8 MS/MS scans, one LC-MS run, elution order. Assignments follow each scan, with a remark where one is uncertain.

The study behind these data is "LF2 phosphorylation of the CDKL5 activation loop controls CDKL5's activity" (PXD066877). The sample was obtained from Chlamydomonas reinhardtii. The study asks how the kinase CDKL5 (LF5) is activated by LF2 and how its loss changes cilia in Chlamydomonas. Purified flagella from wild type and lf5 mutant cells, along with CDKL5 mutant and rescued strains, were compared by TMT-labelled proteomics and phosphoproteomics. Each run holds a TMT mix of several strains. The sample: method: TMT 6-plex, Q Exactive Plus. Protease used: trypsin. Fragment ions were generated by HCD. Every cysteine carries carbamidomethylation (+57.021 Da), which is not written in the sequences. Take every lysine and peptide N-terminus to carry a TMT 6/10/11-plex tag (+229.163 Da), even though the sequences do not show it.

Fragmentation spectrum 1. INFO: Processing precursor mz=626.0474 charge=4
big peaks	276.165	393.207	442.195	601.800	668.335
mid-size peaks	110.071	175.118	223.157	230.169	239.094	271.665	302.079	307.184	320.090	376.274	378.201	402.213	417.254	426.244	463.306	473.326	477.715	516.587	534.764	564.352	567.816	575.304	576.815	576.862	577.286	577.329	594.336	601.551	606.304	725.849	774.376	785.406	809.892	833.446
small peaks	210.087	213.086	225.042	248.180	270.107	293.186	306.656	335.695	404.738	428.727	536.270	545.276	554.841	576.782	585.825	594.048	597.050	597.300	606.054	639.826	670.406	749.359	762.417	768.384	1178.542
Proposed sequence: RSS[+79.9663]AGDAPDGEGSGDKAETR
Confidence in the match: 65%
Also possible: RS[+79.9663]SAGDAPDGEGSGDKAETR (30%)
Peak annotations for the leading candidate:
m/z 393.207: b6-H3PO4^2
m/z 668.335: y11^2
m/z 442.195: b6^2
m/z 276.165: y2
m/z 601.800: prec-H3PO4^4+i
m/z 774.376: y13^2
m/z 417.254: y5^2
m/z 271.665: b3-H3PO4^2
m/z 725.849: y12^2
m/z 230.169: whole tag
m/z 575.304: y9^2
m/z 601.551: prec-H3PO4^4
m/z 809.892: y14^2
m/z 175.118: y1
m/z 785.406: b6-H3PO4
m/z 534.764: b9-H3PO4^2
m/z 307.184: b4-H3PO4^2
m/z 516.587: y13^3
m/z 477.715: b7^2
m/z 335.695: b5-H3PO4^2
m/z 213.086: internal PD
m/z 428.727: b7-H3PO4^2
m/z 639.826: y10^2
m/z 270.107: internal PDG

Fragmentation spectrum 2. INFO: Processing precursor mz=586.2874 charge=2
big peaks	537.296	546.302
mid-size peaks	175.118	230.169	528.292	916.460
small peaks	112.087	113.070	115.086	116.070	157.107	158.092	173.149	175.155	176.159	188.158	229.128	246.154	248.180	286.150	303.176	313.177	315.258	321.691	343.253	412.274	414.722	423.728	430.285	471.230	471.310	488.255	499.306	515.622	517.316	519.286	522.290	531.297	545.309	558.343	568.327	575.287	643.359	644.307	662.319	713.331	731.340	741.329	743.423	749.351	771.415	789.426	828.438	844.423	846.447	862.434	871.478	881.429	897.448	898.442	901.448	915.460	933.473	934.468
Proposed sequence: LS[+79.9663]SSGQGAR
Confidence in the match: 75%
Also possible: LSS[+79.9663]SGQGAR (15%); LSSS[+79.9663]GQGAR (5%)
Peak annotations for the leading candidate:
m/z 537.296: prec-H3PO4^2
m/z 230.169: whole tag
m/z 175.118: y1
m/z 731.340: y8-H3PO4
m/z 343.253: b1
m/z 158.092: y1-NH3
m/z 412.274: b2-H3PO4
m/z 662.319: y7
m/z 315.258: a1
m/z 828.438: b7-H3PO4
m/z 771.415: b6-H3PO4
m/z 286.150: y3-NH3
m/z 643.359: b5-H3PO4
m/z 112.087: imm. R-NH3
m/z 575.287: y6
m/z 499.306: b3-H3PO4
m/z 488.255: y5
m/z 229.128: y2-NH3
m/z 644.307: y7-H2O
m/z 303.176: y3
m/z 246.154: y2
m/z 157.107: y1-H2O
m/z 741.329: b5
m/z 471.230: y5-NH3

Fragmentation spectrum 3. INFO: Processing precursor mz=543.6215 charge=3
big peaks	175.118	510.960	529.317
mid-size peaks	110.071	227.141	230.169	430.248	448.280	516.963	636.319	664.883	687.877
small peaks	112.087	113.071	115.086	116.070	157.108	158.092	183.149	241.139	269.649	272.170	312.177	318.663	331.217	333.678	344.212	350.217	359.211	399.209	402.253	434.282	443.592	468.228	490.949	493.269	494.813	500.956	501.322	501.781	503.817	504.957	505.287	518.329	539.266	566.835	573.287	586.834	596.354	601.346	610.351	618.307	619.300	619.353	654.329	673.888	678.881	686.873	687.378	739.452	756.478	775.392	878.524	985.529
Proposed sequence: EAVPLRPAS[+79.9663]SHR
Confidence in the match: 95%
Peak annotations:
m/z 510.960: prec-H3PO4^3
m/z 529.317: b3
m/z 175.118: y1
m/z 110.071: imm. H
m/z 636.319: y6-H3PO4
m/z 430.248: b2
m/z 448.280: b6^2
m/z 230.169: whole tag
m/z 610.351: b10-H3PO4^2
m/z 112.087: imm. R-NH3
m/z 359.211: b1
m/z 586.834: y11-H3PO4^2
m/z 678.881: b11-H3PO4^2
m/z 158.092: y1-NH3
m/z 501.322: a3
m/z 739.452: b5
m/z 566.835: b9-H3PO4^2
m/z 539.266: y5-H3PO4
m/z 312.177: y2
m/z 157.108: y1-H2O
m/z 501.781: y9-H3PO4^2
m/z 399.209: y3
m/z 331.217: a1
m/z 878.524: b6-NH3
m/z 468.228: y4-H3PO4
m/z 402.253: a2
m/z 318.663: y6-H3PO4^2

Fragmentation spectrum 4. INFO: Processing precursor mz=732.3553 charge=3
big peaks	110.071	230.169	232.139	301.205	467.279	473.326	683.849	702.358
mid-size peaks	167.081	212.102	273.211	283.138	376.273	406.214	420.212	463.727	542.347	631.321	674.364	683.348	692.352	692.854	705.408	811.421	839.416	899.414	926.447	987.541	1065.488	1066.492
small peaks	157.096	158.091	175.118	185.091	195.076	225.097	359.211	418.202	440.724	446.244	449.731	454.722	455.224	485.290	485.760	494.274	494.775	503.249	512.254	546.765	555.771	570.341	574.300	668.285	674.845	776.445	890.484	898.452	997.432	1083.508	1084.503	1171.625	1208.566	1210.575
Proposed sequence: ESQGAHSPSPNAYS[+79.9663]PK
Confidence in the match: 99%
Peak annotations:
m/z 702.358: b5
m/z 473.326: y2
m/z 110.071: imm. H
m/z 230.169: whole tag
m/z 631.321: b4
m/z 674.364: a5
m/z 705.408: y4-H3PO4
m/z 420.212: b6^2
m/z 839.416: b6
m/z 463.727: b7^2
m/z 212.102: internal PN
m/z 376.273: y1
m/z 987.541: y7-H3PO4
m/z 926.447: b7
m/z 811.421: a6
m/z 542.347: y3-H3PO4
m/z 283.138: internal PNA
m/z 167.081: internal SP-H2O
m/z 574.300: b3
m/z 512.254: b8^2
m/z 776.445: y5-H3PO4
m/z 185.091: internal SP
m/z 898.452: a7
m/z 494.775: y7-H3PO4^2+i
m/z 455.224: b7-H2O^2+i
m/z 1171.625: y9-H3PO4
m/z 546.765: b9-H2O^2
m/z 454.722: b7-H2O^2
m/z 890.484: y6-H3PO4
m/z 494.274: y7-H3PO4^2
m/z 225.097: internal HS
m/z 359.211: b1
m/z 157.096: internal SP-CO
m/z 503.249: b8-H2O^2
m/z 555.771: b9^2
m/z 446.244: b2

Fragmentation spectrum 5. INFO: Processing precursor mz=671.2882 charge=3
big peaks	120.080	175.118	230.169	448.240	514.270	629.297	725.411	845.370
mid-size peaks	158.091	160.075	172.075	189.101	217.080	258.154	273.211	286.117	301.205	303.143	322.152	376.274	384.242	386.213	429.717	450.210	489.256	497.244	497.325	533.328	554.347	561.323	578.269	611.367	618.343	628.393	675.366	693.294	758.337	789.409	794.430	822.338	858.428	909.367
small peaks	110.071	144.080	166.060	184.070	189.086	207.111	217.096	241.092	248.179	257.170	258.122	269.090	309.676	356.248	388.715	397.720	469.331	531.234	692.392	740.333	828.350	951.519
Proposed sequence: AM[+15.9949]LGGNS[+79.9663]FSEDQQM[+15.9949]R
Confidence in the match: 98%
Peak annotations:
m/z 120.080: imm. F
m/z 845.370: y7-CH4SO
m/z 448.240: b2
m/z 629.297: y5-CH4SO
m/z 514.270: y4-CH4SO
m/z 175.118: y1
m/z 230.169: whole tag
m/z 725.411: b6-CH4SO
m/z 301.205: b1
m/z 675.366: b5
m/z 758.337: y6-CH4SO
m/z 618.343: b4
m/z 554.347: b4-CH4SO
m/z 611.367: b5-CH4SO
m/z 789.409: b6
m/z 858.428: b7-H3PO4
m/z 561.323: b3
m/z 384.242: b2-CH4SO
m/z 693.294: y5
m/z 386.213: y3-CH4SO
m/z 497.325: b3-CH4SO
m/z 578.269: y4
m/z 258.154: y2-CH4SO
m/z 909.367: y7
m/z 533.328: a3
m/z 450.210: y3
m/z 322.152: y2
m/z 273.211: a1
m/z 822.338: y6
m/z 158.091: y1-NH3
m/z 217.096: y3-NH3^2

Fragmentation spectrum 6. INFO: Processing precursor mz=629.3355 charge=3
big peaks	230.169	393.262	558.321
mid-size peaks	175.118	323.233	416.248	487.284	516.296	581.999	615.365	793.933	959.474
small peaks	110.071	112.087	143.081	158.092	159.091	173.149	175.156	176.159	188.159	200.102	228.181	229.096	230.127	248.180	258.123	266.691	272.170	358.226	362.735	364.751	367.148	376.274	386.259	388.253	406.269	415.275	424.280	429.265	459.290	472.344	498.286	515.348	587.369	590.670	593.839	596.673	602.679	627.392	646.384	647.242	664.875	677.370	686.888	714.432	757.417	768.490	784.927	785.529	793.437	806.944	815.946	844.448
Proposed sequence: WAAAQSDTT[+79.9663]LKR
Confidence in the match: 75%
Also possible: WAAAQSDT[+79.9663]TLKR (20%)
Peak annotations for the leading candidate:
m/z 230.169: whole tag
m/z 558.321: b3
m/z 175.118: y1
m/z 487.284: b2
m/z 416.248: b1
m/z 959.474: b7
m/z 323.233: y3^2
m/z 757.417: b5
m/z 388.253: a1
m/z 415.275: y5-H3PO4^2
m/z 515.348: y2-NH3
m/z 266.691: y2^2
m/z 596.673: prec-H3PO4^3
m/z 364.751: y4-H3PO4^2
m/z 112.087: imm. R-NH3
m/z 158.092: y1-NH3
m/z 459.290: a2
m/z 686.888: y11-H3PO4^2
m/z 844.448: b6
m/z 159.091: imm. W

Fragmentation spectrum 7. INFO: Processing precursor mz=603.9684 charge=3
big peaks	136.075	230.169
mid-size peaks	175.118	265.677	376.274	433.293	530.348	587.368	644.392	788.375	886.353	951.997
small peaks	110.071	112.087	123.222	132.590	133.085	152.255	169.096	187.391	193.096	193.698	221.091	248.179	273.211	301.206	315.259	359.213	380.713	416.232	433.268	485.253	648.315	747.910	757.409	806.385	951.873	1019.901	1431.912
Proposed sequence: ADS[+79.9663]YGTVYGGPGK
Confidence in the match: 95%
Peak annotations:
m/z 230.169: whole tag
m/z 136.075: imm. Y
m/z 433.293: y2
m/z 644.392: y5
m/z 530.348: y3
m/z 265.677: y3^2
m/z 376.274: y1
m/z 886.353: b6-H2O
m/z 587.368: y4
m/z 485.253: b3-H3PO4
m/z 648.315: b4-H3PO4
m/z 806.385: b6-H3PO4
m/z 221.091: internal YG
m/z 416.232: b2
m/z 273.211: a1
m/z 193.096: internal YG-CO
m/z 301.206: b1

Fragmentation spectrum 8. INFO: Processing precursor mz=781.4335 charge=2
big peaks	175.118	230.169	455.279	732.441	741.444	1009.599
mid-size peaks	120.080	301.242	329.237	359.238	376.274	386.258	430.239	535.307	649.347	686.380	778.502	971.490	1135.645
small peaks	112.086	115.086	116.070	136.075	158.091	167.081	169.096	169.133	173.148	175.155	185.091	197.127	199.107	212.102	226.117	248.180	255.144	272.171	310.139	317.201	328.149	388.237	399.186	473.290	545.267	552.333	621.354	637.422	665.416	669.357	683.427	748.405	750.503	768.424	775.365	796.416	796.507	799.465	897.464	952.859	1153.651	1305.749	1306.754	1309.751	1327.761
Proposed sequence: VGS[+79.9663]PLLPTEAIR
Confidence in the match: 99%
Peak annotations:
m/z 732.441: prec-H3PO4^2
m/z 230.169: whole tag
m/z 455.279: b3-H3PO4
m/z 1009.599: y9
m/z 175.118: y1
m/z 686.380: y6
m/z 301.242: a1
m/z 329.237: b1
m/z 778.502: b6-H3PO4
m/z 386.258: b2
m/z 1135.645: y11-H3PO4
m/z 359.238: y3
m/z 158.091: y1-NH3
m/z 399.186: internal PTEA
m/z 199.107: internal PT
m/z 552.333: b4-H3PO4
m/z 112.086: imm. R-NH3
m/z 665.416: b5-H3PO4
m/z 328.149: internal PTE
m/z 799.465: y7
m/z 669.357: y6-NH3
m/z 310.139: internal PTE-H2O